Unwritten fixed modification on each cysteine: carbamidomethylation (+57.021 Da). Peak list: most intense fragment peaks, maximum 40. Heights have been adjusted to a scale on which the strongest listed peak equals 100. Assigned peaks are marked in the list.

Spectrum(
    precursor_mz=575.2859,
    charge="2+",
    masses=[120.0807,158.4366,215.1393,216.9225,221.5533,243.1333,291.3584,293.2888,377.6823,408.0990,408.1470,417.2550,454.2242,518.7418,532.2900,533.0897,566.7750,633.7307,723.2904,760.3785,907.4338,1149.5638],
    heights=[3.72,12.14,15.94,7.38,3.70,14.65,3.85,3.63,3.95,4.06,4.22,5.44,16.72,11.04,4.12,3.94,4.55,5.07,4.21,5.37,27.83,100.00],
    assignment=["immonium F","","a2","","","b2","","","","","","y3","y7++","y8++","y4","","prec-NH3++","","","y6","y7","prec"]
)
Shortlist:
#1 LEFNNDNRK, firm, 99%
Modifications: none | Monoisotopic mass: 1148.5574 Da | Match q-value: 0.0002 | Taxon: Escherichia coli | Observed mass: 1148.557 Da | Residues whose order the peaks leave open: N7-K9

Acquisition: The sample derives from Escherichia coli. The study asks which proteins localize E. coli mRNAs to the cell poles. Polar transcripts tagged with MS2 binding sites, or an untagged binding-site control, were expressed in a minicell-producing strain. Proteins bound to MS2-GFP were pulled down from purified minicells with anti-GFP and identified by LC-MS/MS. The sample: strain: chi1488 (minicell-producing); material: minicells (cell poles); extract: anti-GFP pull-down of MS2-GFP-bound RNA, on-bead tryptic digest. Protease for the digest: trypsin. MS used: Q Exactive Plus. Fragment m/z values are singly charged equivalents where a charge could be assigned, and as recorded otherwise.